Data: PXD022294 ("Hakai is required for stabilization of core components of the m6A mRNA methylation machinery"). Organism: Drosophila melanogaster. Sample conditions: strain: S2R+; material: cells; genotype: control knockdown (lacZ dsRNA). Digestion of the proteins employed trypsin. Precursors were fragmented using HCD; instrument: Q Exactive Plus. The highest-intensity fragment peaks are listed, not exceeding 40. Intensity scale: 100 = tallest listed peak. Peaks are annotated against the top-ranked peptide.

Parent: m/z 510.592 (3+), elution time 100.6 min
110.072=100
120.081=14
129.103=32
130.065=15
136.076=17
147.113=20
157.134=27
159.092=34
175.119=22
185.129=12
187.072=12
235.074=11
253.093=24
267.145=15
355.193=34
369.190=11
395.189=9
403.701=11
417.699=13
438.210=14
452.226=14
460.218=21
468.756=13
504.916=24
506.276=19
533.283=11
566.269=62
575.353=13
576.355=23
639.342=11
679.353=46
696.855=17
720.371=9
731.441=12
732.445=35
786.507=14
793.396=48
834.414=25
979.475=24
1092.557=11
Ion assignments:
y1 +R	175.12
y3 +NY	452.23
y4 +N	566.27
y5 +L	679.35
y6 +N	793.40
y7 +W	979.48
y8 +L	1092.56
y10^2 +GK	639.34
y11^2 +D	696.86
b2 +HD	253.09
b4 +GK	438.21
b6^2 +LW	369.19
b5-18	533.28
b5-18^2	267.15
b7-17^2	417.70
precursor-17^3	504.92
Imm-H	110.07
Imm-Y	136.08
Imm-W	159.09
Best candidate: HDGKLWNLNNYR
Match probability: 0.99
Molecular formula: C68H100N22O19; Calculated mass: 1528.7535 Da; Matched intensity: 58%; Bond coverage: 9 of 11; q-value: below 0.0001; Protein's organism: Drosophila melanogaster; Measured neutral mass: 1528.754 Da